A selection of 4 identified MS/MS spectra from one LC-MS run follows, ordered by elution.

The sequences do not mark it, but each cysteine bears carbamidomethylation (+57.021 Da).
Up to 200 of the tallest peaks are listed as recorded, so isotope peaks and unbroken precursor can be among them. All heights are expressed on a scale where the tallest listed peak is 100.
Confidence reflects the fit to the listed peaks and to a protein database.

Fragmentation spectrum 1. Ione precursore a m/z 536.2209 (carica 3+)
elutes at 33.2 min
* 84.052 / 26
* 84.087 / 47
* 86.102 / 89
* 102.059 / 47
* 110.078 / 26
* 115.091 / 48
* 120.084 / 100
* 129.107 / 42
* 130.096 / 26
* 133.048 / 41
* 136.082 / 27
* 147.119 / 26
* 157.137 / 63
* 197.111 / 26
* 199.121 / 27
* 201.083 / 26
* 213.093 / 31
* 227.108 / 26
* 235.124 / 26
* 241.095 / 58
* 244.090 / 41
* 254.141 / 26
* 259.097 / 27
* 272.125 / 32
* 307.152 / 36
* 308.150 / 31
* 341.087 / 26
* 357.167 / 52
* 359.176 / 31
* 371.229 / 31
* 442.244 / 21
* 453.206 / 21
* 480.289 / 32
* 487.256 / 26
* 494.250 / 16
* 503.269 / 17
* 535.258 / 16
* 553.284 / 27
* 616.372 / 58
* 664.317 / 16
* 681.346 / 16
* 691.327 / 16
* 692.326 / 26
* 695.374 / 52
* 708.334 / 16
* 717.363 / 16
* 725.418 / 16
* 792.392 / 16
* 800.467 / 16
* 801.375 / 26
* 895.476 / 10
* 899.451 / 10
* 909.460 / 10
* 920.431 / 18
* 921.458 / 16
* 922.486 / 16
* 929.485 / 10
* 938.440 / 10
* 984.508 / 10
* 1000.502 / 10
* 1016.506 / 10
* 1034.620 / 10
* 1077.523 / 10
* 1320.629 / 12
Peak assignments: 480.289 [y4+]; 695.374 [y7+ +GGT]; 899.451 [y9+ +GF]; 259.097 [b2+ +EE]
Best candidate: EEECCGFGGTFSVK
Est. probability: 90%
Mods: only the fixed ones | Theoretical neutral mass: 1605.6439 Da | Explained intensity: 7% | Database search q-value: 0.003 | Order not fixed by the main ion series: E3-C5, G6-F7, G8-T10, F11-K14

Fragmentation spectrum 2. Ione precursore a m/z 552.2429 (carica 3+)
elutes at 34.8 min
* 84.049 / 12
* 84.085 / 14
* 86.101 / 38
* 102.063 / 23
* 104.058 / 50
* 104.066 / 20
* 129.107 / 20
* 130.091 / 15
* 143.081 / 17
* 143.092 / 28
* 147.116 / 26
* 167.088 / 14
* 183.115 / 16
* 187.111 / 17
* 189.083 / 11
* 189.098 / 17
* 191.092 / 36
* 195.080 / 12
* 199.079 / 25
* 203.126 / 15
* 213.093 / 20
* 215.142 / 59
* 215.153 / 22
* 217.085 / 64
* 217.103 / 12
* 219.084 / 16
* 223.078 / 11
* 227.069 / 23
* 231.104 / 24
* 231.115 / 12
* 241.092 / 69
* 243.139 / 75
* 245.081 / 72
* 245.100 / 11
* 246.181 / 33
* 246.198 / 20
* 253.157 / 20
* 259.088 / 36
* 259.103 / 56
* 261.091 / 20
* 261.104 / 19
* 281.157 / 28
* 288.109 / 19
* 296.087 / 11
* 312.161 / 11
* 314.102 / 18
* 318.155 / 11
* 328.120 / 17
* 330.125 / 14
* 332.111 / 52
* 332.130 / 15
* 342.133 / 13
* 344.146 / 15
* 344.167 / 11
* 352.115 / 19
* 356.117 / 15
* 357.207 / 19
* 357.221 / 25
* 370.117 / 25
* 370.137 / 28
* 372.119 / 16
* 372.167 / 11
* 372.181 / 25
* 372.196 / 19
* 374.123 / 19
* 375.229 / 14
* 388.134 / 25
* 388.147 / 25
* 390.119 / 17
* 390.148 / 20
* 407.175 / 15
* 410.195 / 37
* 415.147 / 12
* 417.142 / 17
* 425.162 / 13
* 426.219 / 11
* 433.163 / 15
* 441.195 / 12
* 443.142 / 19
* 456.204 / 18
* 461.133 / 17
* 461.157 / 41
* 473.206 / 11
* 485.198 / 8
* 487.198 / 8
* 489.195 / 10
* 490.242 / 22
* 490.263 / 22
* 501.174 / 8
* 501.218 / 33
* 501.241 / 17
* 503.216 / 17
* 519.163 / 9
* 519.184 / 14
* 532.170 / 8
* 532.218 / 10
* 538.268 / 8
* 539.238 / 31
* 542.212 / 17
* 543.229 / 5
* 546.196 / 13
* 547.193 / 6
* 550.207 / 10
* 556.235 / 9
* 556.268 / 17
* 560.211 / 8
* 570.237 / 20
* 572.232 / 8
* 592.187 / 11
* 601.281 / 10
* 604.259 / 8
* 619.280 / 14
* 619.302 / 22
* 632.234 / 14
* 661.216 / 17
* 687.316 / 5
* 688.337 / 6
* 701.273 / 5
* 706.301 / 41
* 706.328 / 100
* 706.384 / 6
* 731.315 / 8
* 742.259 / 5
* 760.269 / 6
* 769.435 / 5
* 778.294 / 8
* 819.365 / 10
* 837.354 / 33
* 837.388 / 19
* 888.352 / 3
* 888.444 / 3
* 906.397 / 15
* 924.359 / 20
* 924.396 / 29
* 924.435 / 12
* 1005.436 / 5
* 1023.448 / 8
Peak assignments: 147.116 [y1+ +K]; 246.181 [y2+ +V]; 375.229 [y3+ +E]; 490.242 [y4+ +D]; 619.302 [y5+ +E]; 706.328 [y6+ +S]; 837.354 [y7+ +M]; 924.396 [y8+ +S]; 1023.448 [y9+ +V]; 243.139 [b2+ +LE]; 372.181 [b3+ +E]; 501.218 [b4+ +E]; 731.315 [b6+ +MV]; 130.091 [y1-NH3+]; 357.207 [y3-H2O+]; 601.281 [y5-H2O+]; 688.337 [y6-H2O+]; 819.365 [y7-H2O+]; 410.195 [y7-H2O++]; 906.397 [y8-H2O+]; 1005.436 [y9-H2O+]; 503.216 [y9-H2O++]; 215.142 [a2+]; 314.102 [SED-H2O internal]; 318.155 [MVS internal]; 332.111 [SED internal]; 344.146 [DEV internal]; 374.123 [EDE internal]; 388.134 [EEE internal]; 461.157 [SEDE internal]; 519.184 [EEEM internal]
Best candidate: LEEEMVSMSEDEVK
Est. probability: 99%
Mods: none | Theoretical neutral mass: 1653.7114 Da | Explained intensity: 30% | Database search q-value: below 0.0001 | Order not fixed by the main ion series: L1-E2

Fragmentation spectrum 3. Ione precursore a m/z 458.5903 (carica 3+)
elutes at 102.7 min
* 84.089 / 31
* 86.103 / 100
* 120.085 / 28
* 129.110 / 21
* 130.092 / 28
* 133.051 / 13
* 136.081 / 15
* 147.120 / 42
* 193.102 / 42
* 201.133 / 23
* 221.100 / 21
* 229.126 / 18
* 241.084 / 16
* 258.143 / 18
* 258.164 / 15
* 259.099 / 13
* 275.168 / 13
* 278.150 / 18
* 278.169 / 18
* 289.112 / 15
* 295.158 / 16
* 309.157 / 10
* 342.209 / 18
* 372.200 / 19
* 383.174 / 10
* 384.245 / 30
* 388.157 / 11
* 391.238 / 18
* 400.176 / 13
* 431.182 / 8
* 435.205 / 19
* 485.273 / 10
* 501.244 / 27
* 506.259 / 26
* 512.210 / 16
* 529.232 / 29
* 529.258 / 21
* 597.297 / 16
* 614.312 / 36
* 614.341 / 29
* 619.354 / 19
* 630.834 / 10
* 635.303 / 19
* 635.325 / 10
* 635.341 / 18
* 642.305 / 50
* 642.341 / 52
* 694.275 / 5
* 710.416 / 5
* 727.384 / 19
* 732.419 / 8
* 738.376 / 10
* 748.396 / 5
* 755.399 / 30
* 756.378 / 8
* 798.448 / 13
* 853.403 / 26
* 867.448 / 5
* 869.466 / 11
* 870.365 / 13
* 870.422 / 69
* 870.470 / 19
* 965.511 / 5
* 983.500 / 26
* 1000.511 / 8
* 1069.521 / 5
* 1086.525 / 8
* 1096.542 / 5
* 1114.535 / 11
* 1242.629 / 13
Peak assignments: 278.150 [y2+ +MK]; 391.238 [y3+ +L]; 506.259 [y4+ +D]; 619.354 [y5+ +L]; 732.419 [y6+ +I]; 630.834 [y10++]; 384.245 [b3+ +INR]; 642.305 [b5+ +EE]; 755.399 [b6+ +I]; 983.500 [b8+ +LD]; 614.312 [b10++ +LM]; 1242.629 [y10-H2O+]; 738.376 [b6-NH3+]; 965.511 [b8-H2O+]; 529.232 [NREE internal]; 129.110 [Imm-R]
Best candidate: INREEILDLMK
Est. probability: 99%
Mods: none | Theoretical neutral mass: 1372.7384 Da | Explained intensity: 25% | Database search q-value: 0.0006 | Order not fixed by the main ion series: N2-R3

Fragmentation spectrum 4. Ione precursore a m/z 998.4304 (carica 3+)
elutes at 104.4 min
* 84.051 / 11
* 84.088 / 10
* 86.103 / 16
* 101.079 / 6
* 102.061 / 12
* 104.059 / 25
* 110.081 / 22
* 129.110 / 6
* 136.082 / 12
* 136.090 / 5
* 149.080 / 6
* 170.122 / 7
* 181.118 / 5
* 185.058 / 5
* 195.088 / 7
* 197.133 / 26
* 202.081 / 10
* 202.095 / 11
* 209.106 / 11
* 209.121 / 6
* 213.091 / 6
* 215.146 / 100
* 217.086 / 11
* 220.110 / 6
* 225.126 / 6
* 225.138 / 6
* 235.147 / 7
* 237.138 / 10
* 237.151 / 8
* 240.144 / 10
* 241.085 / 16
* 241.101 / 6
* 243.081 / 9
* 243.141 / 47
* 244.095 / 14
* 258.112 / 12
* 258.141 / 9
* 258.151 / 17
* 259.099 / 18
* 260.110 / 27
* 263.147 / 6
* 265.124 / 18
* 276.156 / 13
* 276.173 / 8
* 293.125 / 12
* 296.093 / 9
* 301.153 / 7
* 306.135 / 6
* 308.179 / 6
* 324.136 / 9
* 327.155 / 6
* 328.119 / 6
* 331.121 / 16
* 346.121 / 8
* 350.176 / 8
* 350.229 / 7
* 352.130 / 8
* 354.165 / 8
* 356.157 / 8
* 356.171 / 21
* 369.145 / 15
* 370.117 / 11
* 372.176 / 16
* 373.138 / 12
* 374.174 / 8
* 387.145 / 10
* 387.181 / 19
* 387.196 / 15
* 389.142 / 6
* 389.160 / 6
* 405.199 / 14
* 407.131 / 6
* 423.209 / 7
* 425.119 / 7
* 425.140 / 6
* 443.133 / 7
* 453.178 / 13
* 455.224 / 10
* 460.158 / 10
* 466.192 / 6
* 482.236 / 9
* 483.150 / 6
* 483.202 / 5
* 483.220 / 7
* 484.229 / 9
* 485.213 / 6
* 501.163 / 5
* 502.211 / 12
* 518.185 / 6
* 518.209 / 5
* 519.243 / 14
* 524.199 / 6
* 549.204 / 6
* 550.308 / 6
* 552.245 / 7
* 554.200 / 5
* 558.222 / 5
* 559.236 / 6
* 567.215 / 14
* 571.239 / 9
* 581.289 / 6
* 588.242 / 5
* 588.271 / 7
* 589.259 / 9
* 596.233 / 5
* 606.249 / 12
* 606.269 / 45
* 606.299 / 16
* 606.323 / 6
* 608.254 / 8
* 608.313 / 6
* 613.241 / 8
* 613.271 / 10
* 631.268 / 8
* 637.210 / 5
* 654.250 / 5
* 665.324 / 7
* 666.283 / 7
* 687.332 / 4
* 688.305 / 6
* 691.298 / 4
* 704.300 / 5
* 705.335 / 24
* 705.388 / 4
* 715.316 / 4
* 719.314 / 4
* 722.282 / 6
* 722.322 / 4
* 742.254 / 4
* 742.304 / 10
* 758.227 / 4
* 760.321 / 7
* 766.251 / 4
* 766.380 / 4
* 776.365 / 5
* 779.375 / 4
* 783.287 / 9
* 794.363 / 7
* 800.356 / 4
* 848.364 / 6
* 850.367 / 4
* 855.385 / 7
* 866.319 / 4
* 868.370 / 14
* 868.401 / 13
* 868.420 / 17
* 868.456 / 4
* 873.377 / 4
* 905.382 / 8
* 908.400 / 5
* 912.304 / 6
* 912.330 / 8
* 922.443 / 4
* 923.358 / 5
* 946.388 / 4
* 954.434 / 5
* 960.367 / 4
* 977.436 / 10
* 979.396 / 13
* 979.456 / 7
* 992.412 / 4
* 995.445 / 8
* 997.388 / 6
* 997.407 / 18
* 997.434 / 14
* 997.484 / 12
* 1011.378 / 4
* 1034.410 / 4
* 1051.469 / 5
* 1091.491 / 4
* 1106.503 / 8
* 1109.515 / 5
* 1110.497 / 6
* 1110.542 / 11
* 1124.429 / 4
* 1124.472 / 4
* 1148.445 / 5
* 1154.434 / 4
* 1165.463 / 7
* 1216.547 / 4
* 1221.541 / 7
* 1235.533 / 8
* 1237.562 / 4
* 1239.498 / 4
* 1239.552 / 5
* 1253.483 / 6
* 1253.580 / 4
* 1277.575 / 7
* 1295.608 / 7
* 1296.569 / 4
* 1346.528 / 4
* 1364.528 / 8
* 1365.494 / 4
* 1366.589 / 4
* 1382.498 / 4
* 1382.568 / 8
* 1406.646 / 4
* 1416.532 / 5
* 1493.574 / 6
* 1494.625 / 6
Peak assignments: 276.156 [y2+ +EK]; 405.199 [y3+ +E]; 519.243 [y4+ +N]; 606.269 [y5+ +S]; 705.335 [y6+ +V]; 868.401 [y7+ +Y]; 1110.542 [y9+ +IE]; 1239.552 [y10+ +E]; 243.141 [b2+ +EL]; 374.174 [b3+ +M]; 631.268 [b5+ +QE]; 760.321 [b6+ +E]; 873.377 [b7+ +I]; 1109.515 [b9+ +VH]; 1295.608 [b11+ +AD]; 258.141 [y2-H2O+]; 387.181 [y3-H2O+]; 502.211 [y4-NH3+]; 588.271 [y5-H2O+]; 589.259 [y5-NH3+]; 687.332 [y6-H2O+]; 688.305 [y6-NH3+]; 850.367 [y7-H2O+]; 979.456 [y8-H2O+]; 1221.541 [y10-H2O+]; 719.314 [y12-H2O++]; 776.365 [y13-H2O++]; 1237.562 [y21-H2O++]; 225.126 [b2-H2O+]; 356.157 [b3-H2O+]; 484.229 [b4-H2O+]; 485.213 [b4-NH3+]; 613.271 [b5-H2O+]; 742.304 [b6-H2O+]; 855.385 [b7-H2O+]; 954.434 [b8-H2O+]; 1091.491 [b9-H2O+]; 1277.575 [b11-H2O+]; 1406.646 [b12-H2O+]; 704.300 [b12-NH3++]; 215.146 [a2+]; 992.412 [parent-H2O+++]; 301.153 [VSN internal]; 324.136 [HAD internal]; 328.119 [SEE-H2O internal]; 331.121 [ENS internal]; 346.121 [SEE internal]; 350.176 [YVS internal]; 354.165 [EEI-H2O internal]; 369.145 [QEE-H2O internal]; 372.176 [EEI internal]; 373.138 [NEE internal]; 387.145 [QEE internal]; 453.178 [HADE internal]; 518.185 [MQEE internal]
Best candidate: ELMQEEIVHADENSEEIEYVSNEEK
Est. probability: 90%
Mods: none | Theoretical neutral mass: 2992.3132 Da | Explained intensity: 35% | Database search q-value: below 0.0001 | Order not fixed by the main ion series: E1-L2, Q4-E5, V8-H9, A10-D11, E12-E15, I17-E18, E24-K25

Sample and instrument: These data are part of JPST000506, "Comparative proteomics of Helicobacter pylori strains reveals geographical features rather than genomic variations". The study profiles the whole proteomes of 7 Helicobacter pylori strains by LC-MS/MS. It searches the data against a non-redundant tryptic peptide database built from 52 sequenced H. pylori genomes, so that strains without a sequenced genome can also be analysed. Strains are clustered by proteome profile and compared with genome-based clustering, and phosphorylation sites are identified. Experimental condition: organism: Helicobacter pylori. Enzymatic digestion was performed using trypsin.